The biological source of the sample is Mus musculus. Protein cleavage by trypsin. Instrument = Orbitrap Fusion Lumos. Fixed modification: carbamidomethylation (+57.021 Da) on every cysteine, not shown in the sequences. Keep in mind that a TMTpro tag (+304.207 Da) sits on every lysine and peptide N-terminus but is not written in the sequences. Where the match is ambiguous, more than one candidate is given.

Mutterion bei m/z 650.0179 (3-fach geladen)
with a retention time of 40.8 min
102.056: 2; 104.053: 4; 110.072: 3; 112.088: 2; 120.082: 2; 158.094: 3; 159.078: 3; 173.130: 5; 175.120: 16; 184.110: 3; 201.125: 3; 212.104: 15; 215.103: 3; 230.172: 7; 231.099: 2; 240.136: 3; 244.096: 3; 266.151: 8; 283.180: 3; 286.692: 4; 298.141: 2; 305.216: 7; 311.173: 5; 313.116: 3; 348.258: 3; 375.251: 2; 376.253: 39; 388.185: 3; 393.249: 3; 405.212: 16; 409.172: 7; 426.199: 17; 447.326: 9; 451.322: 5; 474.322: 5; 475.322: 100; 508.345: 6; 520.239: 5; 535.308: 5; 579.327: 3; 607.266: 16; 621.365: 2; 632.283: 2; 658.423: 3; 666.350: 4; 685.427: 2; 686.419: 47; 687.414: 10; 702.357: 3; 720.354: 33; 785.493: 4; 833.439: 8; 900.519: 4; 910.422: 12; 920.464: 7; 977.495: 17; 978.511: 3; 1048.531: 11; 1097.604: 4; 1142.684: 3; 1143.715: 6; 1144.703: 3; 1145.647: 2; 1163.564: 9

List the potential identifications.
AVPNVDAGSIISDTER - 0.99

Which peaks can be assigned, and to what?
{"475.32": "b2", "686.42": "b4", "376.25": "b1", "720.35": "y6", "977.50": "y9", "426.20": "PNVD internal", "405.21": "y3", "175.12": "y1", "607.27": "y5", "212.10": "PN internal", "1048.53": "y10", "447.33": "a2", "1163.56": "y11", "833.44": "y7", "305.22": "cleaved tag", "920.46": "y8", "311.17": "VPN internal", "173.13": "SI-CO internal", "520.24": "y4", "900.52": "b6", "1097.60": "b9-H2O", "785.49": "b5", "158.09": "y1-NH3", "184.11": "PN-CO internal", "348.26": "a1", "658.42": "a4", "388.19": "y3-NH3", "215.10": "VD internal", "201.13": "SI internal", "244.10": "DAG internal", "112.09": "imm R-NH3", "102.06": "imm E", "231.10": "TE internal"}

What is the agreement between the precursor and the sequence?
Theoretical m/z = 650.0151, thus error = +4.4 ppm.

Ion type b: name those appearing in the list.
b1, b2, b4, b5 and b6.

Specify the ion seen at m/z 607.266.
The m/z 607.266 peak is y5, meaning the last 5 residues (SDTER), charge 1+.

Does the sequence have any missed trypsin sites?
Missed sites: 0.